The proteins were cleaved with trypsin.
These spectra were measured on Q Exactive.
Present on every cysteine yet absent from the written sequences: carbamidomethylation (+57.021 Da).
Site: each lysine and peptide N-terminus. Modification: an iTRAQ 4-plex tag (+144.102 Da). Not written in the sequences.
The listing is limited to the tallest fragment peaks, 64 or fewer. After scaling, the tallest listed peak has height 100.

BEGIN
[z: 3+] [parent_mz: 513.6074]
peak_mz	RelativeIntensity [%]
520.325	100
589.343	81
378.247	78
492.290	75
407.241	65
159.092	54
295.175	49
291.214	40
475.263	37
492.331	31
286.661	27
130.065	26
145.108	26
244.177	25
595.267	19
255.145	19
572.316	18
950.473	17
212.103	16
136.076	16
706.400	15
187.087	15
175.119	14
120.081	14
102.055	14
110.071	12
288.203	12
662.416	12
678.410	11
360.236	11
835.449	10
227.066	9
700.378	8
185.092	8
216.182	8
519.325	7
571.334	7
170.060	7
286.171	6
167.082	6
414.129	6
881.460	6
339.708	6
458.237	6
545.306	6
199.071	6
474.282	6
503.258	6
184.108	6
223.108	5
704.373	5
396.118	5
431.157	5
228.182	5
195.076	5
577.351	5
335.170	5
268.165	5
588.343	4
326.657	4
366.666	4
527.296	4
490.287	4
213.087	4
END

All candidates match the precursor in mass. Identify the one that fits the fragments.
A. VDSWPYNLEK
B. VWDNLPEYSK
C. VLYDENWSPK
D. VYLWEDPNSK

D; VYLWEDPNSK.

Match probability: 0.99
Explained peaks:
imm(E) 102.055
imm(Y) 136.076
intact tag 145.108
imm(W) 159.092
int(PN-CO) 184.108
int(DP-CO) 185.092
int(PN) 212.103
int(DP) 213.087
a1 216.182
b1 244.177
y4-H2O 2+ 286.171
y4-NH3 2+ 286.661
y1 291.214
y4 2+ 295.175
y2-H2O 360.236
y2 378.247
b2 407.241
int(WED) 431.157
y3-H2O 474.282
y3-NH3 475.263
y3 492.290
a3 492.331
b3 520.325
y4-H2O 571.334
y4-NH3 572.316
y4 589.343
a4 678.410
y5 704.373
b4 706.400
b5 835.449
b6 950.473